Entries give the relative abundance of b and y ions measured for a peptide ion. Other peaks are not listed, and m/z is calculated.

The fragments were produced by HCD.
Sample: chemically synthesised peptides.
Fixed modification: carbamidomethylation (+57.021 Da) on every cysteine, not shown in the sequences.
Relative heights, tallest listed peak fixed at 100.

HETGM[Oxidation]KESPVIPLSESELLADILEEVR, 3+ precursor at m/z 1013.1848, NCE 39
175.119 ... 68 y1+;
267.109 ... 65 b2+;
274.187 ... 51 y2+;
368.156 ... 11 b3+;
403.230 ... 26 y3+;
458.695 ... 8 b8++;
507.221 ... 18 b9++;
532.273 ... 23 y4+;
556.756 ... 14 b10++;
572.213 ... 12 b5+;
645.357 ... 31 y5+;
700.308 ... 14 b6+;
758.441 ... 94 y6+;
858.457 ... 12 y15++;
873.468 ... 58 y7+;
916.383 ... 16 b8+;
944.505 ... 100 y8+;
1057.589 ... 68 y9+;
1112.504 ... 16 b10+;
1170.673 ... 54 y10+;
1225.588 ... 31 b11+;
1299.715 ... 19 y11+;
1386.747 ... 40 y12+;
1602.822 ... 34 y14+;
1812.959 ... 29 y16+

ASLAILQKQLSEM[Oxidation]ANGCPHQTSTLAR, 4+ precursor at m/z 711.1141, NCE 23
159.076 ... 12 b2+;
175.119 ... 9 y1+;
272.160 ... 29 b3+;
343.198 ... 76 b4+;
456.282 ... 45 b5+;
477.293 ... 17 b9++;
505.773 ... 18 y9++;
569.366 ... 15 b6+;
577.351 ... 9 b11++;
592.598 ... 15 y16+++;
614.299 ... 26 y11++;
648.367 ... 7 y6+;
671.320 ... 44 y12++;
672.979 ... 7 y18+++;
706.839 ... 100 y13++;
715.677 ... 19 y19+++;
758.364 ... 25 y20+++;
776.426 ... 12 y7+;
780.356 ... 27 y14++;
796.058 ... 38 y21+++;
828.405 ... 22 b23+++;
833.753 ... 20 y22+++;
844.878 ... 15 y15++;
857.432 ... 25 y23+++;
888.394 ... 31 y16++;
944.936 ... 7 y17++;
953.578 ... 14 b9+;
1008.965 ... 10 y18++;
1010.538 ... 18 y9+;
1066.662 ... 13 b10+

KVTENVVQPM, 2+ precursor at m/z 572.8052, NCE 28
150.058 ... 5 y1+;
228.171 ... 1 b2+;
247.111 ... 100 y2+;
286.656 ... 1 b5++;
329.218 ... 1 b3+;
336.190 ... 1 b6++;
375.170 ... 2 y3+;
385.724 ... 2 b7++;
449.753 ... 1 b8++;
458.261 ... 1 b4+;
474.238 ... 1 y4+;
498.280 ... 1 b9++;
572.304 ... 5 b5+;
573.307 ... 3 y5+;
671.372 ... 10 b6+;
770.441 ... 10 b7+;
898.499 ... 31 b8+

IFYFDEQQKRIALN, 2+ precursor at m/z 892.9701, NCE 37
133.061 ... 17 y1+;
246.145 ... 7 y2+;
261.160 ... 100 b2+;
424.223 ... 14 b3+;
586.367 ... 17 y5+;
681.362 ... 9 y11++;
714.462 ... 16 y6+;
842.521 ... 11 y7+;
970.579 ... 17 y8+;
1099.622 ... 28 y9+;
1214.649 ... 33 y10+;
1361.717 ... 21 y11+;
1524.781 ... 16 y12+

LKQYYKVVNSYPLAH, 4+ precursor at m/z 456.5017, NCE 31
156.077 ... 82 y1+;
219.129 ... 28 y4++;
227.114 ... 45 y2+;
242.186 ... 11 b2+;
300.661 ... 1 y5++;
340.198 ... 14 y3+;
370.245 ... 7 b3+;
408.564 ... 2 b10+++;
437.251 ... 100 y4+;
462.271 ... 2 b7++;
511.805 ... 3 b8++;
533.308 ... 5 b4+;
568.827 ... 6 b9++;
600.314 ... 1 y5+;
612.343 ... 9 b10++;
696.372 ... 4 b5+;
824.466 ... 2 b6+;
855.454 ... 2 y14++;
923.535 ... 2 b7+;
1022.603 ... 1 b8+

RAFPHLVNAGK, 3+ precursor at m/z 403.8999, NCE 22
147.113 ... 14 y1+;
204.134 ... 7 y2+;
236.637 ... 3 b4++;
275.171 ... 4 y3+;
301.187 ... 5 y6++;
305.166 ... 100 b5++;
361.708 ... 44 b6++;
375.214 ... 28 b3+;
389.214 ... 17 y4+;
411.243 ... 13 b7++;
418.243 ... 4 y8++;
468.264 ... 22 b8++;
472.267 ... 32 b4+;
488.283 ... 57 y5+;
503.783 ... 21 b9++;
527.296 ... 1 y10++;
532.293 ... 41 b10++;
601.367 ... 70 y6+;
609.326 ... 25 b5+;
722.410 ... 3 b6+;
738.426 ... 7 y7+;
821.478 ... 2 b7+;
835.478 ... 2 y8+

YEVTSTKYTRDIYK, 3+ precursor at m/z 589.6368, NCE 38
147.113 ... 57 y1+;
293.113 ... 100 b2+;
310.176 ... 41 y2+;
392.182 ... 4 b3+;
423.260 ... 11 y3+;
479.753 ... 3 y7++;
538.287 ... 3 y4+;
543.801 ... 14 y8++;
594.325 ... 17 y9++;
615.312 ... 4 b10++;
637.841 ... 34 y10++;
672.825 ... 3 b11++;
688.364 ... 50 y11++;
694.388 ... 9 y5+;
737.899 ... 36 y12++;
795.436 ... 26 y6+;
802.420 ... 15 y13++;
958.499 ... 67 y7+;
1086.594 ... 23 y8+;
1187.642 ... 13 y9+;
1229.616 ... 6 b10+;
1274.674 ... 15 y10+;
1375.722 ... 8 y11+

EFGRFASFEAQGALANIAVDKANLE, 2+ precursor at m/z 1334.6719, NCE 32
490.241 ... 26 b4+;
574.320 ... 83 y5+;
689.346 ... 100 y6+;
699.826 ... 29 b13++;
756.367 ... 34 b14++;
788.415 ... 48 y7+;
791.886 ... 27 b15++;
859.452 ... 53 y8+;
905.450 ... 49 b17++;
942.447 ... 23 b8+;
1071.489 ... 59 b9+;
1112.063 ... 21 b21++;
1142.526 ... 39 b10+;
1147.582 ... 90 b22++;
1196.616 ... 29 y23++;
1204.603 ... 86 b23++;
1270.585 ... 67 b11+;
1327.607 ... 26 b12+;
1398.644 ... 45 b13+;
1511.728 ... 42 b14+;
1582.765 ... 36 b15+;
1809.892 ... 28 b17+

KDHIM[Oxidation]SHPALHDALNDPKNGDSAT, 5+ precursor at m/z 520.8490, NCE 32
120.066 ... 100 y1+;
191.103 ... 4 y2+;
244.129 ... 6 b2+;
381.188 ... 4 b3+;
395.190 ... 1 y8++;
428.549 ... 5 b11+++;
433.203 ... 13 b7++;
466.891 ... 57 b12+++;
481.729 ... 1 b8++;
490.570 ... 47 b13+++;
494.272 ... 3 b4+;
517.248 ... 11 b9++;
528.265 ... 7 b14+++;
566.279 ... 13 b15+++;
573.790 ... 10 b10++;
579.280 ... 2 y17+++;
604.621 ... 60 b16+++;
636.972 ... 4 b17+++;
641.308 ... 2 b5+;
642.319 ... 9 b11++;
679.671 ... 1 b18+++;
699.833 ... 13 b12++;
717.685 ... 1 b19+++;
727.829 ... 3 y14++;
728.340 ... 3 b6+;
735.351 ... 20 b13++;
736.692 ... 2 b20+++;
775.034 ... 4 b21+++;
786.370 ... 2 y22+++;
791.893 ... 5 b14++;
804.045 ... 2 b22+++;
848.915 ... 4 b15++;
865.398 ... 8 b7+;
906.428 ... 24 b16++;
954.955 ... 3 b17++;
1146.572 ... 1 b10+

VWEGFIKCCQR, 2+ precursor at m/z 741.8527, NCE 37
175.119 ... 90 y1+;
286.155 ... 69 b2+;
463.208 ... 15 y3+;
623.239 ... 58 y4+;
751.334 ... 100 y5+;
864.418 ... 53 y6+;
1011.486 ... 13 y7+;
1068.508 ... 97 y8+;
1197.550 ... 74 y9+

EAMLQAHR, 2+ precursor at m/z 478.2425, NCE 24
175.119 ... 26 y1+;
201.087 ... 46 b2+;
256.140 ... 3 y4++;
312.178 ... 29 y2+;
312.682 ... 20 y5++;
332.127 ... 35 b3+;
378.203 ... 62 y6++;
383.215 ... 69 y3+;
413.721 ... 30 y7++;
445.212 ... 6 b4+;
511.274 ... 100 y4+;
573.270 ... 4 b5+;
624.358 ... 72 y5+;
644.307 ... 4 b6+;
755.398 ... 49 y6+;
781.366 ... 8 b7+;
826.435 ... 4 y7+

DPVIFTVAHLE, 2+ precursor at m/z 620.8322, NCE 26
148.060 ... 2 y1+;
213.087 ... 19 b2+;
261.145 ... 4 y2+;
312.155 ... 100 b3+;
398.203 ... 13 y3+;
408.716 ... 1 y7++;
425.239 ... 39 b4+;
465.258 ... 1 y8++;
469.241 ... 11 y4+;
490.764 ... 5 b9++;
514.792 ... 1 y9++;
547.306 ... 2 b10++;
563.319 ... 8 y10++;
568.309 ... 10 y5+;
572.308 ... 10 b5+;
669.357 ... 35 y6+;
673.356 ... 3 b6+;
772.424 ... 1 b7+;
816.425 ... 87 y7+;
843.461 ... 1 b8+;
929.509 ... 45 y8+;
980.520 ... 2 b9+;
1028.578 ... 8 y9+;
1093.604 ... 1 b10+

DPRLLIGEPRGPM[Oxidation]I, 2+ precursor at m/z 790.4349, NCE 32
132.102 ... 1 y1+;
376.190 ... 1 y3+;
433.212 ... 1 y4+;
684.395 ... 1 y12++;
686.365 ... 4 y6+;
732.921 ... 100 y13++;
815.408 ... 1 y7+;
872.429 ... 1 y8+;
894.504 ... 1 b8+;
985.514 ... 1 y9+;
1098.598 ... 1 y10+;
1147.658 ... 1 b10+;
1211.682 ... 1 y11+

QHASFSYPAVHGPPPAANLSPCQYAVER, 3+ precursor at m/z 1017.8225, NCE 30
175.119 ... 14 y1+;
266.125 ... 43 b2+;
337.162 ... 28 b3+;
511.740 ... 10 y8++;
836.909 ... 71 y15++;
885.436 ... 66 y16++;
913.946 ... 11 y17++;
982.476 ... 63 y18++;
1022.472 ... 100 y8+;
1109.504 ... 83 y9+;
1116.055 ... 41 y21++;
1222.589 ... 30 y10+;
1336.631 ... 15 y11+;
1358.153 ... 11 y25++;
1393.671 ... 17 y26++;
1407.669 ... 12 y12+;
1575.758 ... 34 y14+;
1672.811 ... 12 y15+;
1826.885 ... 10 y17+